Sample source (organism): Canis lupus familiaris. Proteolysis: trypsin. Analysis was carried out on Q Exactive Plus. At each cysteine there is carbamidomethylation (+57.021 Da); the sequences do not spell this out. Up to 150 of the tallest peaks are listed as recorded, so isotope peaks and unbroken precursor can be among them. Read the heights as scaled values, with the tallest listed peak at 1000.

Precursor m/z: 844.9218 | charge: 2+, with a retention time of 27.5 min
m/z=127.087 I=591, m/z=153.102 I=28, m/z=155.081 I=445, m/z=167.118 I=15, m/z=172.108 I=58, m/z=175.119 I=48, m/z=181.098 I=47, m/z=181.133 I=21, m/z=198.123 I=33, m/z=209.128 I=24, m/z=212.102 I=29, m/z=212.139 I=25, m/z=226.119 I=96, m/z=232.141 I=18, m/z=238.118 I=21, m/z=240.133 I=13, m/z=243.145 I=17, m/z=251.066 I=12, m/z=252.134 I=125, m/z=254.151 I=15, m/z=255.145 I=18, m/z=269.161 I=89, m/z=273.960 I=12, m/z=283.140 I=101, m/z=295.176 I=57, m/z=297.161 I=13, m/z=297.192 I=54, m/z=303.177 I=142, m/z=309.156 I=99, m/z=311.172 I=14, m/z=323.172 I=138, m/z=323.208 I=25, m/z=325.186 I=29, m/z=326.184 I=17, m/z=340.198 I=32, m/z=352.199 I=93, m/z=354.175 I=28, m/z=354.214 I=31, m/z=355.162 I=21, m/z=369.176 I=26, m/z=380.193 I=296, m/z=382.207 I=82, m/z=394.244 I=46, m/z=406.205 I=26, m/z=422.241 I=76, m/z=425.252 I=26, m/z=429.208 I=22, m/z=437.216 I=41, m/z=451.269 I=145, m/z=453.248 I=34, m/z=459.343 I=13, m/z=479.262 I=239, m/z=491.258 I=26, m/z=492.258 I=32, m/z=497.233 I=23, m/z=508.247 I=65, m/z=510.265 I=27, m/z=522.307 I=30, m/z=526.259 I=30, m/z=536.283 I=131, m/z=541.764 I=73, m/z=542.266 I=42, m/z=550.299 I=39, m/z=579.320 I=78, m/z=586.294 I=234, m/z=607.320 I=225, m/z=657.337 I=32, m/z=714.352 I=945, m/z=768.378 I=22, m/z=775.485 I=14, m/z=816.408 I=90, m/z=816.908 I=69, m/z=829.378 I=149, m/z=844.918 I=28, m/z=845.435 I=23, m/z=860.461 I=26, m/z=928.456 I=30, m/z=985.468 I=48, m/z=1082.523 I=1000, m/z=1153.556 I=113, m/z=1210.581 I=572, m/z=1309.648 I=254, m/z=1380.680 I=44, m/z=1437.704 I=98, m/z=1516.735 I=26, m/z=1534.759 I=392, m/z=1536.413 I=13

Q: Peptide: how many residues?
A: It has 20 residues.

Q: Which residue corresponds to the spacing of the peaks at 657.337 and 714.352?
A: That is a gap of 57.015, so it matches glycine (G) (residue mass 57.021).

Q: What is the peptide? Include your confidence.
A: GPPGAVGAPGVN(+0.98)GAPGEAGR
Estimated confidence: very high, 99%

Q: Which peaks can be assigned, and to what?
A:
y1 175.119
y2 232.141
y3 303.177
y6 586.294
y7 657.337
y8 714.352
y9 829.378
y10 928.456
y11 985.468
y12 1082.523
y12^2 541.764
y13 1153.556
y14 1210.581
y15 1309.648
y16 1380.680
y17 1437.704
y18 1534.759
y19^2 816.408
b2 155.081
b3 252.134
b4 309.156
b5 380.193
b6 479.262
b7 536.283
b8 607.320
b11 860.461
a2 127.087
a5 352.199
a6 451.269
a8 579.320
prec^2 844.918
internal-PGA 226.119
internal-PGV 254.151
internal-GAPG 283.140
internal-PPGA 323.172
internal-PGAV 325.186
internal-APGE 355.162
internal-PGVN(+0.98) 369.176
internal-PGAVG 382.207
internal-PPGAV 422.241
internal-PGAVGA 453.248
internal-PGVN(+0.98)GA 497.233
y12^2 isotope 542.266
y19^2 isotope 816.908

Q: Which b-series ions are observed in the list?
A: b2, b3, b4, b5, b6, b7, b8 and b11.

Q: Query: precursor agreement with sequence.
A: The theoretical value, m/z 844.9212, yields a relative error of +0.7 ppm.

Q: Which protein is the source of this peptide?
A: Collagen alpha-2(I) chain (COL1A2, O46392), residues 907 to 926.

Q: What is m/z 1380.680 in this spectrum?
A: The ion at m/z 1380.680 is y16, corresponding to the last 16 residues (AVGAPGVNGAPGEAGR), charge 1+.